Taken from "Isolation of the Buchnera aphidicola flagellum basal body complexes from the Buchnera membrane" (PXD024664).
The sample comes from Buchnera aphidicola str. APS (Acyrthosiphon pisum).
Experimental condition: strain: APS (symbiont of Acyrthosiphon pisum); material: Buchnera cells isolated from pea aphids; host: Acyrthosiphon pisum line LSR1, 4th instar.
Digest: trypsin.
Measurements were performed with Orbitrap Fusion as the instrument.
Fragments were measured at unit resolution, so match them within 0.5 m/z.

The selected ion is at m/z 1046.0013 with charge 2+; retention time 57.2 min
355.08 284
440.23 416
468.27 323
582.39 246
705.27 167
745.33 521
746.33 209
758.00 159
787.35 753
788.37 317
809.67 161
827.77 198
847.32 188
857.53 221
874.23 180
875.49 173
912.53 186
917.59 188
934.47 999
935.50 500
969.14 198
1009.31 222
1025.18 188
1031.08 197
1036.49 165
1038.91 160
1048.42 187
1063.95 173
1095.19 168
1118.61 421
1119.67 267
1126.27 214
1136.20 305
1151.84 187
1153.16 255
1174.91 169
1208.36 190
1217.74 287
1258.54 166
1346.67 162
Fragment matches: 787.35 = y7 | 934.47 = y8 +F | 1118.61 = y10 +AI | 1217.74 = y11 +V | 1346.67 = y12 +E | 355.08 = b3 +(pyro)-QEN | 468.27 = b4 +I | 582.39 = b5 +N | 745.33 = b6 +Y | 440.23 = a4 | 746.33 = b6 iso1 | 788.37 = y7 iso1 | 935.50 = y8 iso1 | 1119.67 = y10 iso1
Rank 1: (pyro)-QENINYEVAIFPWNASGR - 90%
Error: +1.1 ppm
Explained intensity: 53%
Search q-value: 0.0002
Protein: Dihydrolipoyl dehydrogenase (lpdA, P57303)
Residues whose order the peaks leave open: Q1-N3, A9-I10, P12-R18